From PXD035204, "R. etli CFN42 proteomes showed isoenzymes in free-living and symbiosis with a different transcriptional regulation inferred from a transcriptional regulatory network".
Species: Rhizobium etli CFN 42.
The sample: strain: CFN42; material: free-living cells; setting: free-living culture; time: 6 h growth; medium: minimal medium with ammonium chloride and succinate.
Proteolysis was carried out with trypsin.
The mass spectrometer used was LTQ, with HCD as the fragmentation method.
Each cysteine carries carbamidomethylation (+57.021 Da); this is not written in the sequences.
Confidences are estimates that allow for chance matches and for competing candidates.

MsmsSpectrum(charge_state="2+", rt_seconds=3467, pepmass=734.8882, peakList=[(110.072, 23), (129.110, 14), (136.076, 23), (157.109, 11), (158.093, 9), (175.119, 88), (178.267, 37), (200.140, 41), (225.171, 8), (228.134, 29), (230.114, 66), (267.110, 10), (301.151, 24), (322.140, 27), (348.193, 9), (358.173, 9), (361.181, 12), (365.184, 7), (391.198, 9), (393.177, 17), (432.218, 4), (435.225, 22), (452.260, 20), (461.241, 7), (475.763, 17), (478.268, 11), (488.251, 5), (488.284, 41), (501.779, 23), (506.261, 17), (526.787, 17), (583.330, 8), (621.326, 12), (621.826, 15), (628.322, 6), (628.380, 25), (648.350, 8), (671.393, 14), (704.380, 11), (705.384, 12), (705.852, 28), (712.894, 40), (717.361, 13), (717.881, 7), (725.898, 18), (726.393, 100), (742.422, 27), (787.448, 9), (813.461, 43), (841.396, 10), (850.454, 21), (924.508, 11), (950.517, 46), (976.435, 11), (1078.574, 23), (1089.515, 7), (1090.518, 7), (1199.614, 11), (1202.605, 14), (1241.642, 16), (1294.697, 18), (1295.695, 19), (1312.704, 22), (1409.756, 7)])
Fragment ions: 110.072 = Imm-H | 136.076 = Imm-Y | 157.109 = y1-H2O | 158.093 = y1-NH3 | 175.119 = y1 | 200.140 = a2 | 228.134 = b2 | 391.198 = b3 | 475.763 = y9++ | 621.326 = y11++ | 621.826 = y11++ M+1 | 628.380 = y6 | 742.422 = y7 | 813.461 = y8 | 841.396 = b7 | 950.517 = y9 | 1078.574 = y10 | 1241.642 = y11
Call: NIYQHANPSAVVR
Confidence: 99%
Also possible: none close
Modifications: none; Formula: C64H101N21O19; Precursor mass error: +2.4 ppm; Share of listed intensity explained: 36%; Bond coverage: 7 of 12; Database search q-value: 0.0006; Source protein: Aldolase protein (RHE_PB00072, Q2K201); Stretches of unproven order: N1-I2, P8-V12